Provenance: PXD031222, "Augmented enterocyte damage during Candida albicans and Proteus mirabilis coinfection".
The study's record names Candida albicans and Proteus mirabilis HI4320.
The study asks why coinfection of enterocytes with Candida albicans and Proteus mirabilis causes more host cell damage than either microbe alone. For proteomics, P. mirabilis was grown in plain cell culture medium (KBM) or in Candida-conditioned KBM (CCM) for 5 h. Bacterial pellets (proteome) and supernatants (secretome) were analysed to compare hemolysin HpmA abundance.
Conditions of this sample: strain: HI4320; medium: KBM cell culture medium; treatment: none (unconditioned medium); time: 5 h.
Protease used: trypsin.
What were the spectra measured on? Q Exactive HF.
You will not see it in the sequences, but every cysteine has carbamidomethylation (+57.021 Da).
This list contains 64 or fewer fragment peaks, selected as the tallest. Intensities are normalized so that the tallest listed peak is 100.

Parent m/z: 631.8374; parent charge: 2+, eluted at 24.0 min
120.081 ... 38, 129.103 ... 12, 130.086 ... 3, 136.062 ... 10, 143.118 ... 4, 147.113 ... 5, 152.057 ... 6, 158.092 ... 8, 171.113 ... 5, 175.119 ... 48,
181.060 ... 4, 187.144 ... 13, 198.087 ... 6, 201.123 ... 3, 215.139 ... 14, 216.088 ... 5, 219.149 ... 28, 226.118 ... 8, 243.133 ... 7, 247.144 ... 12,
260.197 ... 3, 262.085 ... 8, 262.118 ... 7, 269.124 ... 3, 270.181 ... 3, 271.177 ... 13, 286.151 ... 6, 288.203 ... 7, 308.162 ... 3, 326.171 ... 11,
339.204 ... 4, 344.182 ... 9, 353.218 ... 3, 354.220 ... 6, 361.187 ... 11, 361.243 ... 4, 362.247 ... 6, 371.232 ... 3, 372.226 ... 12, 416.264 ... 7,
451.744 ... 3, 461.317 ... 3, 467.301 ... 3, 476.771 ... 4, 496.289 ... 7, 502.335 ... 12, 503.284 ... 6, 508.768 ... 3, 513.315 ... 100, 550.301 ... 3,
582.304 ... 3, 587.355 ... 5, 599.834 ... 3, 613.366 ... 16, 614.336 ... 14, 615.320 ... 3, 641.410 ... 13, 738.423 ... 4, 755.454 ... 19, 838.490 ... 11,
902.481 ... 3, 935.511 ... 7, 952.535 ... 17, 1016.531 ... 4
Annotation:
m/z 175.119: y1 +R
m/z 288.203: y2 +L
m/z 416.264: y4 +GA
m/z 513.315: y5 +P
m/z 641.410: y6 +K
m/z 755.454: y7 +N
m/z 902.481: y8 +M(+15.99)
m/z 451.744: y8^2
m/z 1016.531: y9 +N
m/z 508.768: y9^2
m/z 582.304: y10^2 +F
m/z 247.144: b2 +VF
m/z 361.187: b3 +N
m/z 158.092: y1-NH3
m/z 271.177: y2-NH3
m/z 496.289: y5-NH3
m/z 738.423: y7-NH3
m/z 838.490: y8-CH4SO
m/z 952.535: y9-CH4SO
m/z 476.771: y9-CH4SO^2
m/z 550.301: y10-CH4SO^2
m/z 219.149: a2
m/z 599.834: p-CH4SO^2
m/z 226.118: int PGA
m/z 262.085: int NM(+15.99)
m/z 262.118: int FN
m/z 339.204: int PGAL
m/z 120.081: immonium F
Match: VFNM(+15.99)NKPGALR 99%
PTMs: oxidation on M4 | Error: +0.1 ppm | Matched intensity: 63% | Cleavages seen: 9 of 10 | Species: Proteus mirabilis | Neutral mass: 1261.660 Da | Order not fixed by the main ion series: G8-A9